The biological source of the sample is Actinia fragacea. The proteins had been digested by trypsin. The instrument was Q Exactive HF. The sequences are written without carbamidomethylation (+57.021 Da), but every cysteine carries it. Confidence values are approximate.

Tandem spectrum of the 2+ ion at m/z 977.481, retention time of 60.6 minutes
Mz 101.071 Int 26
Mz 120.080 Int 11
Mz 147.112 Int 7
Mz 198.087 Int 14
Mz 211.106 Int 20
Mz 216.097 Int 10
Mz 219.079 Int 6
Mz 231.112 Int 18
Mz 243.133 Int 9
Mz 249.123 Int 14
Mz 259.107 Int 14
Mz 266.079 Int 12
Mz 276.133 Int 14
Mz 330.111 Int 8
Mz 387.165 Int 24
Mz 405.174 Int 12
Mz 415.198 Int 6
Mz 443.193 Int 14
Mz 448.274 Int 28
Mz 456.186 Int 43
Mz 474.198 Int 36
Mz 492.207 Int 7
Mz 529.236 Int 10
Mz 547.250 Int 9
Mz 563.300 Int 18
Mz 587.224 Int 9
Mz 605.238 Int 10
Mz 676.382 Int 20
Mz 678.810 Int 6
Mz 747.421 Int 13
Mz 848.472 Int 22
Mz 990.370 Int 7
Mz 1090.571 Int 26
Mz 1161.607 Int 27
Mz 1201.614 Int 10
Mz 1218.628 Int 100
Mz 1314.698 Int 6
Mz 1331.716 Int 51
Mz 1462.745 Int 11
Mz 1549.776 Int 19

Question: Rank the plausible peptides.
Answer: {"EFQSMLGANQTALDSTIK": 0.99}

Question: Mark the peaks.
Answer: 101.07 Q immonium; 120.08 F immonium; 147.11 y1; 198.09 internal QS-H2O; 216.10 internal QS; 219.08 internal SM; 249.12 a2; 259.11 b2-H2O; 276.13 internal FQ; 387.17 b3-H2O; 405.17 b3; 448.27 y4; 474.20 b4-H2O; 492.21 b4; 563.30 y5; 605.24 b5-H2O; 676.38 y6; 747.42 y7; 848.47 y8; 1090.57 y10; 1161.61 y11; 1218.63 y12; 1331.72 y13; 1462.75 y14; 1549.78 y15

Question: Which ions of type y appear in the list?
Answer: y1, y4, y5, y6, y7, y8, y10, y11, y12, y13, y14 and y15.

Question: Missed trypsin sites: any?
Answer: Zero.

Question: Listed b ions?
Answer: b3 and b4.